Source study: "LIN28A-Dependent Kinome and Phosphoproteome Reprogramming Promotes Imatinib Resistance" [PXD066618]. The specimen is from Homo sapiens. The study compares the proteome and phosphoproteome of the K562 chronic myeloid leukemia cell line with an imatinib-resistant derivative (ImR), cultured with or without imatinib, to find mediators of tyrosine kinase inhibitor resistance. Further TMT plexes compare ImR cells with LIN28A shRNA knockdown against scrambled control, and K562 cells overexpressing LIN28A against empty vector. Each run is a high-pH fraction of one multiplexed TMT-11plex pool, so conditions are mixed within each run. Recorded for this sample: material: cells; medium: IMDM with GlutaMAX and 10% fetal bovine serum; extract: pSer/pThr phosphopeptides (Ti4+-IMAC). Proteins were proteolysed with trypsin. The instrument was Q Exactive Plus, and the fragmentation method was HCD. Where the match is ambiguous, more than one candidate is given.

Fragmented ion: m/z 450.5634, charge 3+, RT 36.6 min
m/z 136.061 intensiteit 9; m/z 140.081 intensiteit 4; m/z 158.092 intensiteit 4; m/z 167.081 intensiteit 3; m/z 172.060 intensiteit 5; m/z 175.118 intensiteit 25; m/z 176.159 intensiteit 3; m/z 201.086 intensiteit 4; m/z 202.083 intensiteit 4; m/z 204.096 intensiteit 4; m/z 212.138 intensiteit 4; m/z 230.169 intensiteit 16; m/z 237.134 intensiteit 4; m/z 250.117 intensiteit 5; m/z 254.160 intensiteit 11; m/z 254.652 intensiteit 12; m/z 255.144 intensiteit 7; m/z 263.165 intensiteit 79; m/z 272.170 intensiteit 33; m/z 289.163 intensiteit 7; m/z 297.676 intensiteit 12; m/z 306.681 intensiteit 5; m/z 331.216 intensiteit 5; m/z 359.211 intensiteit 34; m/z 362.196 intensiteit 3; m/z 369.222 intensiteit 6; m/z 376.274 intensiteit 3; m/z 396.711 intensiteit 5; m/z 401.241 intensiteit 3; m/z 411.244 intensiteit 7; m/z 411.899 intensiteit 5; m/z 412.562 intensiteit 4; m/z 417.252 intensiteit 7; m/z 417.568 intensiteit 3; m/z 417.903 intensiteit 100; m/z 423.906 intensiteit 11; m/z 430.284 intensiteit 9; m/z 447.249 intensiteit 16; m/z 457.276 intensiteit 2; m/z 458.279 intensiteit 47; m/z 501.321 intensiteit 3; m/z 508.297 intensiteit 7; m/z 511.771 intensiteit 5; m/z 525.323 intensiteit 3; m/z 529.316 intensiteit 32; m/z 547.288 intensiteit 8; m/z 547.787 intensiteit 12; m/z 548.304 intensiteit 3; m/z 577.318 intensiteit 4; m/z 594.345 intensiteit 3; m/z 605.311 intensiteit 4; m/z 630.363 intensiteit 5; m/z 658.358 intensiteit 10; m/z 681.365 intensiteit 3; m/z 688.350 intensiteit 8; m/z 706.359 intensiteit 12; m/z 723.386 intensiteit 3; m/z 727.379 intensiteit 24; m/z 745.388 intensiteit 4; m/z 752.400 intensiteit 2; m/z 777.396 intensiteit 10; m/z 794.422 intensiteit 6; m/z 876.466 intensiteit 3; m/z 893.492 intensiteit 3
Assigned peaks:
y1 +R 175.12
y2 +P 272.17
y4 +PR 525.32
y4++ 263.17
b1 +(+229.16)-E 359.21
b2 +V 458.28
b3 +A 529.32
b4 +E 658.36
y1-NH3 158.09
y2-H2O 254.16
y2-NH3 255.14
y3-NH3 411.24
y4-NH3 508.30
y4-NH3++ 254.65
y5-H3PO4 594.35
y5-H3PO4++ 297.68
y6-H3PO4 723.39
y6-H3PO4++ 362.20
y7-H3PO4 794.42
y8-H3PO4 893.49
y8-H3PO4++ 447.25
b5-H3PO4 727.38
a1 331.22
a2 430.28
a3 501.32
a4 630.36
precursor-H3PO4+++ 417.90
int. AE 201.09
whole tag 230.17
Best hit: (+229.16)-EVAES(+79.97)PRPR (confidence 0.99)
Modified residues: a TMT 6/10/11-plex tag on the N-terminus and phosphorylation on S5
Formula: C51[13C]4H94N16[15N]O20P
Explained intensity: 74%
Protein: Pleckstrin homology-like domain family B member 1 (PHLDB1, Q86UU1)
Position in protein: 485-493
Organism: Homo sapiens
Precursor neutral mass: 1348.668 Da
Stretches of unproven order: P6-R7